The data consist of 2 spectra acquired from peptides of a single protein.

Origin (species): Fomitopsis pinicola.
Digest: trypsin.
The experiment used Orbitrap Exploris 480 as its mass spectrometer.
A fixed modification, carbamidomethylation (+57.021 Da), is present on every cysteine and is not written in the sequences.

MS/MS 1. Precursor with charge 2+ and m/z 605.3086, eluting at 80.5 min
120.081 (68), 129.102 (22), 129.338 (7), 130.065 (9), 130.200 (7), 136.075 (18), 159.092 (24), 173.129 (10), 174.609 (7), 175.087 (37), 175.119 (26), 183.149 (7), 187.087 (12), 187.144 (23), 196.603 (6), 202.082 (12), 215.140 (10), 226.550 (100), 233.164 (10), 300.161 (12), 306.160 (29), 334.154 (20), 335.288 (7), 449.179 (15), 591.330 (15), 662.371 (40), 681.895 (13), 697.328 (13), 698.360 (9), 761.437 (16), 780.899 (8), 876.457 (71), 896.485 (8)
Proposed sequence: FWDVALTAMR (0.99)
Annotated peaks: 175.119: y1, 306.160: y2, 591.330: y5, 662.371: y6, 761.437: y7, 876.457: y8, 334.154: b2, 449.179: b3, 187.144: LT-28 internal, 215.140: LT internal, 120.081: imm F, 159.092: imm W

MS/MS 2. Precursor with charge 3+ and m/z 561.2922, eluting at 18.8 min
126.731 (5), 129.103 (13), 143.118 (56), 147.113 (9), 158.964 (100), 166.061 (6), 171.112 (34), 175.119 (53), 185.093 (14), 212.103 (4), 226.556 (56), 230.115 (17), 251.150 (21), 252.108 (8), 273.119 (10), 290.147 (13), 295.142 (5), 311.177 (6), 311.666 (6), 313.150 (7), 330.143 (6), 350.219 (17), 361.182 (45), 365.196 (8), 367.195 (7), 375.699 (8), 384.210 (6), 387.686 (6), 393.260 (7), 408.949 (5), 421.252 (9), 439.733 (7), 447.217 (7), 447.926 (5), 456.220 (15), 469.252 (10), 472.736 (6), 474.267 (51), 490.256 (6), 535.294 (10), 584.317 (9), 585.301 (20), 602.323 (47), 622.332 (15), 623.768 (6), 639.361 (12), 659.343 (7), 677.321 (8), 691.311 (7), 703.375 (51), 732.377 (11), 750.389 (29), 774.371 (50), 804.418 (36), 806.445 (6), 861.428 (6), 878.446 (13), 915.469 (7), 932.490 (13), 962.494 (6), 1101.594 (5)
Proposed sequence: AVLHNSQQTTQLADR (0.99)
Annotated peaks: 175.119: y1, 290.147: y2, 361.182: y3, 474.267: y4, 602.323: y5, 703.375: y6, 804.418: y7, 932.490: y8, 171.112: b2, 421.252: b4, 535.294: b5, 622.332: b6, 311.666: b6^2, 750.389: b7, 375.699: b7^2, 878.446: b8, 439.733: b8^2, 490.256: b9^2, 273.119: y2-17, 584.317: y5-18, 585.301: y5-17, 915.469: y8-17, 732.377: b7-18, 861.428: b8-17, 143.118: a2, 393.260: a4, 212.103: QT-18 internal, 230.115: QT internal, 251.150: LH internal, 252.108: HN internal, 330.143: NSQ internal, 350.219: VLH internal, 365.196: LHN internal

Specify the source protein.
XPG-I domain-containing protein (FOMPIDRAFT_1059005, S8FXY2, Fomitopsis schrenkii).

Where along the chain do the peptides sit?
AVLHNSQQTTQLADR (435-449), FWDVALTAMR (730-739).

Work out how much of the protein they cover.
25 of 767 residues, which is 3%.